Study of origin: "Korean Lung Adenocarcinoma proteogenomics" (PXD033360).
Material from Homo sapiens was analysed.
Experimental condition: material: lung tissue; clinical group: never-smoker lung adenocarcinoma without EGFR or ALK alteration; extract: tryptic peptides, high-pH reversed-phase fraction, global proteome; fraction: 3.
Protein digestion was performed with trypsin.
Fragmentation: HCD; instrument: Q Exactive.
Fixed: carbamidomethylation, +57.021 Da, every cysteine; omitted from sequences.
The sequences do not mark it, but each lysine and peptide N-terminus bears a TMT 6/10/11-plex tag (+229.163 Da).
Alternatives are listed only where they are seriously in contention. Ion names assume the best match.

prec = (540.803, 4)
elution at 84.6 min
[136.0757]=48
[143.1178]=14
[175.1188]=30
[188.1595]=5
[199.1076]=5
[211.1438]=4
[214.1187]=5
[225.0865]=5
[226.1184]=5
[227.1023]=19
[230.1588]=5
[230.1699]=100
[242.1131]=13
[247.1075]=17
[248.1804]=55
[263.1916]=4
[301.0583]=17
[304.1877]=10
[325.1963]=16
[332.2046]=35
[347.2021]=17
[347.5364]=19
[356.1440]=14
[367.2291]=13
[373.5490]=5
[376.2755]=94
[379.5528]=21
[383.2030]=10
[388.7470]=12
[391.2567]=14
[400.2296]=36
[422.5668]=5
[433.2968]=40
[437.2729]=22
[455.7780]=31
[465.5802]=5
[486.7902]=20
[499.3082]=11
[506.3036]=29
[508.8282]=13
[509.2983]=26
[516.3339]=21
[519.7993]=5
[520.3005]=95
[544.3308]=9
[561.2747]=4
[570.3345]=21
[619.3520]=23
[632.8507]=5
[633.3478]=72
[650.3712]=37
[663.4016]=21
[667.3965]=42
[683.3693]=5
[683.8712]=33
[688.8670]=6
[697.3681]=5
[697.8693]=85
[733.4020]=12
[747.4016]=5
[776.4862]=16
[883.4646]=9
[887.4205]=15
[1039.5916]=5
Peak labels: y1+ (376.2755), y3+ (667.3965), b1+ (367.2291), b3++ (391.2567), b4++ (455.7780), b4+++ (304.1877), b5+ (1039.5916), b5++ (520.3005), b5+++ (347.2021), b6+++ (379.5528), b7++ (633.3478), b7+++ (422.5668), b8++ (697.8693), b8+++ (465.5802), b9++ (747.4016), y3-NH3+ (650.3712), b8-H2O++ (688.8670), internal EP-CO (199.1076), internal EP (227.1023), internal EEP (356.1440), internal GKE (544.3308), immonium Y (136.0757), tag ion (230.1699), b5+++ M+1 (347.5364)
Sequences that fit:
  HGKEEPEEVQYK (very strong)
Calculated mass: 2159.1831 Da; Intensity explained: 54%; Cleavages seen: 9 of 11; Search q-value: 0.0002; Protein's organism: Homo sapiens; Measured neutral mass: 2159.183 Da